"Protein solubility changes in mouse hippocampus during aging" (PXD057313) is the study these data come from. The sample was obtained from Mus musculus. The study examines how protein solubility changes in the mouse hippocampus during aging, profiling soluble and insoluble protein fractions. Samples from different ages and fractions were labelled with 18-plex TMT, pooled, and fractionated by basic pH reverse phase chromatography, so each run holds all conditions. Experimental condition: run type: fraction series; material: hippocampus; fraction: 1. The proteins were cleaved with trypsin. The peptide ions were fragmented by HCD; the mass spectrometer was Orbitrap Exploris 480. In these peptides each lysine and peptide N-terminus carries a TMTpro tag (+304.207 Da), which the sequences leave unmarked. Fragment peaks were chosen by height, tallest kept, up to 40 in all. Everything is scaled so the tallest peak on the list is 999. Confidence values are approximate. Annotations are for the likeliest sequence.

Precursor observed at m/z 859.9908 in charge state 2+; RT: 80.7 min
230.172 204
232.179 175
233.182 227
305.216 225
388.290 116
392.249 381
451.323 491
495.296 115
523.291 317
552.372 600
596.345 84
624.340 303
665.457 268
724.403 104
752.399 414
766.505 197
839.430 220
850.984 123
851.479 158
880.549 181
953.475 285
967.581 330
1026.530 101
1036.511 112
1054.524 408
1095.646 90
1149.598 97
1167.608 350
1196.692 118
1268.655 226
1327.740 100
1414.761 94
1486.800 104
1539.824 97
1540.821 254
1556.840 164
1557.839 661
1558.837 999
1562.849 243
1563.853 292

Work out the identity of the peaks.
305.216 cleaved tag; 392.249 b1+; 451.323 y1+; 495.296 a2+; 523.291 b2+; 552.372 y2+; 596.345 a3+; 624.340 b3+; 665.457 y3+; 724.403 a4+; 752.399 b4+; 766.505 y4+; 839.430 b5+; 850.984 precursor-H2O++; 851.479 precursor-NH3++; 880.549 y5+; 953.475 b6+; 967.581 y6+; 1026.530 a7+; 1036.511 b7-H2O+; 1054.524 b7+; 1095.646 y7+; 1149.598 b8-H2O+; 1167.608 b8+; 1196.692 y8+; 1268.655 b9+; 1327.740 y9+

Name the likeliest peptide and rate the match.
SMTQSNTLTK (high)

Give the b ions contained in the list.
b1, b2, b3, b4, b5, b6, b7, b8 and b9.

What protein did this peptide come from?
Serine/threonine-protein kinase MRCK beta (Cdc42bpb, Q7TT50), residues 417 to 426.

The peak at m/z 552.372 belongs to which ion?
The peak at m/z 552.372 is the ion y2+, which here means the last 2 residues (TK), charge 1+.

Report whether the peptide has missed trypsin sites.
No, none.